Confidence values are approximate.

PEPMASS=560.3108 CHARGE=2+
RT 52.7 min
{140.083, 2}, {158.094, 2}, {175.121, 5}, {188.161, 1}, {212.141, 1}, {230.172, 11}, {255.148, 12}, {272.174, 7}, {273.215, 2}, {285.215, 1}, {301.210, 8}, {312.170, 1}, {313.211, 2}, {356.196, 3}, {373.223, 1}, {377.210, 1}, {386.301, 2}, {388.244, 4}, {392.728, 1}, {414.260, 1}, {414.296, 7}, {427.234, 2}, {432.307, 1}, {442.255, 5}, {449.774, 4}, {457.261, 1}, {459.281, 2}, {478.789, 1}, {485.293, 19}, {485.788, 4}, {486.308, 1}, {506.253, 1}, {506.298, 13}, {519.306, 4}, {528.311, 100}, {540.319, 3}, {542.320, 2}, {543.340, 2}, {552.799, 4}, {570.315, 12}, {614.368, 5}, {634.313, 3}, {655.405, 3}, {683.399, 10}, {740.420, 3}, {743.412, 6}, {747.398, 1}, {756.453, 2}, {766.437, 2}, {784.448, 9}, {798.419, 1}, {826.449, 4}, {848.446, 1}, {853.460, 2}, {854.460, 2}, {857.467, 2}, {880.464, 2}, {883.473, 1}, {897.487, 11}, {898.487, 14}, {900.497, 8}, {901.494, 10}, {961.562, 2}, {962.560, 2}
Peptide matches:
  [+229.1629]-M[+15.9949]EQLTPR	high
Mods: a TMT 6/10/11-plex tag on the N-terminus and oxidation on M1
Monoisotopic mass: 1118.5957 Da
Precursor error: +10.1 ppm
Matched intensity: 54%
Bonds covered: 6 of 6
Protein's organism: Desulfitobacterium hafniense
Neutral mass: 1118.607 Da
Interpreted peaks:
  158.094 y(1)-NH3
  175.121 y(1)
  230.172 whole tag
  255.148 y(2)-NH3
  272.174 y(2)
  356.196 y(3)-NH3
  373.223 y(3)
  377.210 b(1)
  442.255 b(2)-CH4SO
  486.308 y(4)
  506.253 b(2)
  528.311 parent-CH4SO^2
  570.315 b(3)-CH4SO
  614.368 y(5)
  634.313 b(3)
  683.399 b(4)-CH4SO
  743.412 y(6)
  747.398 b(4)
  784.448 b(5)-CH4SO
  848.446 b(5)

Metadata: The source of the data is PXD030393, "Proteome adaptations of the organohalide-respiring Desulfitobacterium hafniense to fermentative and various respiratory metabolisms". In terms of species, the sample is from Desulfitobacterium hafniense DCB-2. Conditions of this sample: strain: DCB-2; material: cells; extract: OFF-Gel peptide fraction; fraction: 06. The digest was prepared with trypsin. Fragmentation by HCD; spectra measured on Orbitrap Fusion Lumos.